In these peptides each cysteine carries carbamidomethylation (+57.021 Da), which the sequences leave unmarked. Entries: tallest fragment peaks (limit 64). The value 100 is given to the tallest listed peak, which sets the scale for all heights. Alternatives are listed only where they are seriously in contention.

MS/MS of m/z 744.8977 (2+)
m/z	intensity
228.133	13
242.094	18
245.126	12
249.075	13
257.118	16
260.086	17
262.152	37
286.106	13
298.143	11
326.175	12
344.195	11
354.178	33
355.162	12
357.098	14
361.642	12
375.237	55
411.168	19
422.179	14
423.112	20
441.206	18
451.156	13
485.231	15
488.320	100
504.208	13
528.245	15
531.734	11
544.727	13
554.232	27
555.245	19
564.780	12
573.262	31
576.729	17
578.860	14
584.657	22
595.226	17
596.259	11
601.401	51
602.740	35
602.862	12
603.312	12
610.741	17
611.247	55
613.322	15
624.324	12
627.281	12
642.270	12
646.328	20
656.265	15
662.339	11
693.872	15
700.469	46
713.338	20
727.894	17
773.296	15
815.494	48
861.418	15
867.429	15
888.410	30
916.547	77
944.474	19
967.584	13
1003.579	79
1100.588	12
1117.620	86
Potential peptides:
* NGSINSTDVLLLSR: 0.90
Theoretical neutral mass: 1487.7944 Da | Bond coverage: 9 of 13 | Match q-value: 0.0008 | Species: Acetivibrio thermocellus | Residues the ladder does not order: N1-I4, S13-R14
Fragment ions: 228.13 -> internal-IN | 245.13 -> y2-NH3 | 262.15 -> y2 | 354.18 -> b4-H2O | 355.16 -> b4-NH3 | 375.24 -> y3 | 488.32 -> y4 | 555.25 -> b6-H2O | 573.26 -> b6 | 601.40 -> y5 | 700.47 -> y6 | 815.49 -> y7 | 888.41 -> b9 | 916.55 -> y8 | 1003.58 -> y9 | 1100.59 -> y10-NH3 | 1117.62 -> y10

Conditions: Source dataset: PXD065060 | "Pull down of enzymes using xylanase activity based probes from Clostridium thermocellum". The specimen is from Acetivibrio thermocellus DSM 2360. Conditions of this sample: strain: DSM 2360; material: secretome; medium: MTC medium with cellobiose. Peptides were generated by digestion with trypsin. Spectra from timsTOF HT.